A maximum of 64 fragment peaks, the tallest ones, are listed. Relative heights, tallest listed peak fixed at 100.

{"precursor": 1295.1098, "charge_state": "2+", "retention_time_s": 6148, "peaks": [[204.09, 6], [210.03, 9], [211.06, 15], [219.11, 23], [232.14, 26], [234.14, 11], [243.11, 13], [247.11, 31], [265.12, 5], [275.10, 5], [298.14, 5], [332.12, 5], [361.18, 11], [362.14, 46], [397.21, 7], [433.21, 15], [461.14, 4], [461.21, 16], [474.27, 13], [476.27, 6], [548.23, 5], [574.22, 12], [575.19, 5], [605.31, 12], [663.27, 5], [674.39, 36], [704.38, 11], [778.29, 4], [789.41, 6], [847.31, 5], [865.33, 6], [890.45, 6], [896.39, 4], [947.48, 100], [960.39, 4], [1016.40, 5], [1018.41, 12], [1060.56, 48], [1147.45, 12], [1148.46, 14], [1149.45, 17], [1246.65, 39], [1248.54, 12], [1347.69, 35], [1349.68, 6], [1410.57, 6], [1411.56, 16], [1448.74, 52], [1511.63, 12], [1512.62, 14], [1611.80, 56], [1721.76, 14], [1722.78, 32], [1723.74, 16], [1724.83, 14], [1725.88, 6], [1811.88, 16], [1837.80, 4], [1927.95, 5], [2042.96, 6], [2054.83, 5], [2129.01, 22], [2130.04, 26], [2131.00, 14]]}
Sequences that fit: {"M(+15.99)VDVSDDSLYTTWIGTDSLLEGR": "99%"}
PTMs: oxidation on M1; Elemental formula: C111H173N27O42S; Calculated mass: 2588.1952 Da; Precursor error: +3.8 ppm; Explained intensity: 65%; Cleavages seen: 19 of 22
Annotation: 219.11 = a2, 232.14 = y2, 247.11 = b2, 265.12 = internal YT, 298.14 = b3-CH4SO, 361.18 = y3, 362.14 = b3, 397.21 = b4-CH4SO, 433.21 = a4, 461.21 = b4, 474.27 = y4, 548.23 = b5, 663.27 = b6, 674.39 = y6, 778.29 = b7, 789.41 = y7, 847.31 = b8-H2O, 865.33 = b8, 890.45 = y8, 947.48 = y9, 960.39 = b9-H2O, 1060.56 = y10, 1246.65 = y11, 1347.69 = y12, 1448.74 = y13, 1511.63 = b13-H2O, 1512.62 = b13-H2O+i, 1611.80 = y14, 1811.88 = y16, 2129.01 = y19

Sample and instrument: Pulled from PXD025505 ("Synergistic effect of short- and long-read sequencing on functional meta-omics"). Recorded for this sample: organism: human gut metagenome; material: feces; clinical group: healthy; extract: protein fraction from sequential DNA/RNA/protein extraction, in-gel tryptic digest. Peptides were produced with trypsin as the protease. Instrument used: Q Exactive HF.